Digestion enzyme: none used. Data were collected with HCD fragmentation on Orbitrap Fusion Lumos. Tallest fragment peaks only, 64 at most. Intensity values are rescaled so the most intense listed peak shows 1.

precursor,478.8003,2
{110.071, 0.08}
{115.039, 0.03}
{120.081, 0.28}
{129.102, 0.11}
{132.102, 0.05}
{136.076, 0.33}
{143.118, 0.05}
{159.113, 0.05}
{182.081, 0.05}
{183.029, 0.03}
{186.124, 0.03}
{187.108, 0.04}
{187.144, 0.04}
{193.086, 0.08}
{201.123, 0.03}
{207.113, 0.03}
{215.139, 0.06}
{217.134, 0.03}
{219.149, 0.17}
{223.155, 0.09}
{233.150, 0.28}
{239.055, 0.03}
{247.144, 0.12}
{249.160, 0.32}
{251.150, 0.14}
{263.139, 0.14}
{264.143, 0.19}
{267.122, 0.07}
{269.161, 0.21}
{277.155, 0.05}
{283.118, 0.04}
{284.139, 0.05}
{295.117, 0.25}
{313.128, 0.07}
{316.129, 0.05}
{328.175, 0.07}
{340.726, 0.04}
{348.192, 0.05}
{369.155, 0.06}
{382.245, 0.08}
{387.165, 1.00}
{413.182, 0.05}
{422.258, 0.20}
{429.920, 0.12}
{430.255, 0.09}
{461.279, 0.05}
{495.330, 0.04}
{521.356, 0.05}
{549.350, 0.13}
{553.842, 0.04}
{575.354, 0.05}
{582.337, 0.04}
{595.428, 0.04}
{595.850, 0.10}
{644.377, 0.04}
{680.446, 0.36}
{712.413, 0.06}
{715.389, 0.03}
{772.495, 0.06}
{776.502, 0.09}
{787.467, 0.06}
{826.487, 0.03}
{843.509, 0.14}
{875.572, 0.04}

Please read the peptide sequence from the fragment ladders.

The precursor sits at m/z 478.8003 with charge 2+, so the neutral mass is 955.586 Da.

y ions read from the C-terminal end; the starting point is water plus a proton (19.018):
y1 132.102: +113.084 = L/I
y2 269.161: +137.059 = H
y3 382.245: +113.084 = L/I
y4 495.330: +113.085 = L/I
y6 680.446: +185.116 = possibly G + K (order not shown)
y7 843.509: +163.063 = Y
The gap from the last y ion to the whole peptide (MH+) is 113.08, which corresponds to L/I

Starting from a proton (1.007), the b series reads from the N-terminus:
b2 277.155: +276.148 = possibly L/I + Y (order not shown)
b(n) 575.354: +298.199 = unidentified residues
MH+ less water exceeds the last b ion by 363.23, corresponding to unidentified residues

Putting the steps together: LY<185.116>LLHL. This is not a full sequence. L is written for L/I.

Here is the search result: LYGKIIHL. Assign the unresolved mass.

Gap 185.116 -> GK (185.116)
Peptide mass: 955.585 Da (calculated).

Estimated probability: 99%
Assignments:
110.071	imm H
132.102	y1
136.076	imm Y
249.160	a2
251.150	y2-H2O
269.161	y2
277.155	b2
340.726	y6²⁺
382.245	y3
422.258	y7²⁺
495.330	y4
575.354	b5
680.446	y6
826.487	y7-NH3
843.509	y7